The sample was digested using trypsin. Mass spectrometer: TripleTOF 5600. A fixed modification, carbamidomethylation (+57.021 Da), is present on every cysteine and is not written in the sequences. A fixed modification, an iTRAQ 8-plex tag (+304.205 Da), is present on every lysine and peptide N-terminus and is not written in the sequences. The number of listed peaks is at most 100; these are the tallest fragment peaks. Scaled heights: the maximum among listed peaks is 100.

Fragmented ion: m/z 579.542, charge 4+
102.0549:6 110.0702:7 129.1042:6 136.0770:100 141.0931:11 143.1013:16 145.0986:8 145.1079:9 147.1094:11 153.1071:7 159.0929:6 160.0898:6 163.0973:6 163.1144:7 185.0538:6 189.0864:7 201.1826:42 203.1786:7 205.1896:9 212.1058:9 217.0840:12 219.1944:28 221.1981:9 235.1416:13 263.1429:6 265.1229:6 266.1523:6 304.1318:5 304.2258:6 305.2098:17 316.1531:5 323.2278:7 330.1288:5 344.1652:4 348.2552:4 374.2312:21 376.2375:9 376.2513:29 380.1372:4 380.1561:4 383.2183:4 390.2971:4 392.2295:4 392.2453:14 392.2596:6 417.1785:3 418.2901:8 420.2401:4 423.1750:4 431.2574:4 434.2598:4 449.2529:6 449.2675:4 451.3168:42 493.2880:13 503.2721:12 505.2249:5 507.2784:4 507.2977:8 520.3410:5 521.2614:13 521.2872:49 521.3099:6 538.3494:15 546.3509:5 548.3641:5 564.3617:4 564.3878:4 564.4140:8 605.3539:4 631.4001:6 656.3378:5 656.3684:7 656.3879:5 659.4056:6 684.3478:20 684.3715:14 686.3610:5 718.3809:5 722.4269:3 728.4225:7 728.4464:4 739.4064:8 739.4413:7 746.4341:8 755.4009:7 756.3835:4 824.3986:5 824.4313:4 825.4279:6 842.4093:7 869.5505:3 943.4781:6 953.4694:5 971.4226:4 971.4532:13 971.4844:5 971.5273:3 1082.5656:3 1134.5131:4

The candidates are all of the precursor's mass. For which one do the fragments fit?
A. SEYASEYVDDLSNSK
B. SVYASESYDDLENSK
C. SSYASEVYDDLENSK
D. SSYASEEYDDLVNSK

A
Count of matched b and y ions: 10 for A, 3 for B, 3 for C and 4 for D.

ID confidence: confident
Identified fragments: {"imm. E": 102.05, "imm. Y": 136.08, "tag ion": 305.21, "int. VDD": 330.13, "b1": 392.25, "y1": 451.32, "a2": 493.29, "b2-H2O": 503.27, "y2-H2O": 520.34, "b2": 521.29, "y2": 538.35, "a3": 656.37, "b3": 684.35, "b4": 755.40, "b5-H2O": 824.40, "b5": 842.41, "b6-H2O": 953.47, "b6": 971.45, "y7": 1082.57, "b7": 1134.51}